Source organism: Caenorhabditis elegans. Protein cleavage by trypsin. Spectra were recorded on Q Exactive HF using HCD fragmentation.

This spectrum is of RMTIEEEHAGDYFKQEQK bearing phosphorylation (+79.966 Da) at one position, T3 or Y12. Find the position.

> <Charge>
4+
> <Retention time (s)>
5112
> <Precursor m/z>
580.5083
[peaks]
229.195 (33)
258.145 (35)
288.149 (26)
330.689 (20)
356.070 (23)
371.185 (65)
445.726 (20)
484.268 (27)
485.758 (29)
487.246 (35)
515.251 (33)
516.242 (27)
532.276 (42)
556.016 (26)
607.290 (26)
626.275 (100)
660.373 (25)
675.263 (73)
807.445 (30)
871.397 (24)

So it is T3: RMT(+79.97)IEEEHAGDYFKQEQK. Looking at y7²⁺ at 485.758, y10²⁺ at 607.290 and b11²⁺ at 675.263, the match is with T3, not with Y12.

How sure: secure
Explained peaks: 258.15 y2-NH3, 288.15 b2, 330.69 y5²⁺, 371.19 b3-H3PO4, 484.27 b4-H3PO4, 485.76 y7²⁺, 515.25 y4-NH3, 532.28 y4, 556.02 precursor-H3PO4⁴⁺, 607.29 y10²⁺, 626.28 b11-H3PO4²⁺, 660.37 y5, 675.26 b11²⁺, 807.45 y6, 871.40 b7-H3PO4